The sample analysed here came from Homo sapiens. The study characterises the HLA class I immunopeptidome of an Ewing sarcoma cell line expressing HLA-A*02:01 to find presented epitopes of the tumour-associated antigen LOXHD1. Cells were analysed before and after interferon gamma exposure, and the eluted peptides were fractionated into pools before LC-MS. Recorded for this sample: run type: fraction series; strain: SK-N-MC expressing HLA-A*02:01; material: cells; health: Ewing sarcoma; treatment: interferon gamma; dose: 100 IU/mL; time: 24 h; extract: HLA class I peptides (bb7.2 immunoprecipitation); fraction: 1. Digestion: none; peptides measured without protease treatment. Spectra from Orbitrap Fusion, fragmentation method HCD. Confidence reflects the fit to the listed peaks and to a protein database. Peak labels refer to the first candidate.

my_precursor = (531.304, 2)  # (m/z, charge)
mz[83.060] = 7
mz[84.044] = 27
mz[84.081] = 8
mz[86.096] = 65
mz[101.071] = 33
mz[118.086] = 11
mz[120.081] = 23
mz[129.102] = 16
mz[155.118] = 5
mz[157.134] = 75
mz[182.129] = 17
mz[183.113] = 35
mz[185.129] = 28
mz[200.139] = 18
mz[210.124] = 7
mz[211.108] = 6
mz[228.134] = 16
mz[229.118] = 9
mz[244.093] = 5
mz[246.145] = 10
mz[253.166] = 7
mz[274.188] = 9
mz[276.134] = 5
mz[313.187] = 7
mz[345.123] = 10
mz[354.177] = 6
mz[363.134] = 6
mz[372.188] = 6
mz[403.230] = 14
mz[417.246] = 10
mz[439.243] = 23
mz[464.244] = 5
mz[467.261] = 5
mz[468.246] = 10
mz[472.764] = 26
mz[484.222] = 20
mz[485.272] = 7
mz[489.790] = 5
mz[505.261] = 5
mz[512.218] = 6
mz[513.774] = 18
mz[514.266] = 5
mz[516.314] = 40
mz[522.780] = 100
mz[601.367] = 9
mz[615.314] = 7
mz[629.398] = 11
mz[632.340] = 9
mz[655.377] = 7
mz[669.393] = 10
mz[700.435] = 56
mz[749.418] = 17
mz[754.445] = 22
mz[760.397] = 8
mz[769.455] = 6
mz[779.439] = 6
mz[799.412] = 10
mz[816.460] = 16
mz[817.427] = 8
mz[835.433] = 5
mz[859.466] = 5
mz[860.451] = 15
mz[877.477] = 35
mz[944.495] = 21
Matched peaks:
118.09: y1
246.15: y2
749.42: y6
877.48: y7
439.24: y7 2+
185.13: b2
313.19: b3
669.39: b6
816.46: b7
472.76: b8 2+
228.13: y2-H2O
229.12: y2-NH3
859.47: y7-H2O
860.45: y7-NH3
157.13: a2
244.09: internal-QD
276.13: internal-FQ
372.19: internal-QDK
485.27: internal-IQDK
84.04: immonium Q-NH3
84.08: immonium K-NH3
86.10: immonium L/I
101.07: immonium Q
120.08: immonium F
Plausible peptides:
- AIQDKLFQV (99%)
Modified residues: none | Intensity explained: 45% | Cleavages seen: 5 of 8 | Protein match: MICOS complex subunit MIC25 (CHCHD6, Q9BRQ6) | Protein positions: 96-104 | Residues the ladder does not order: A1-I2, D4-L6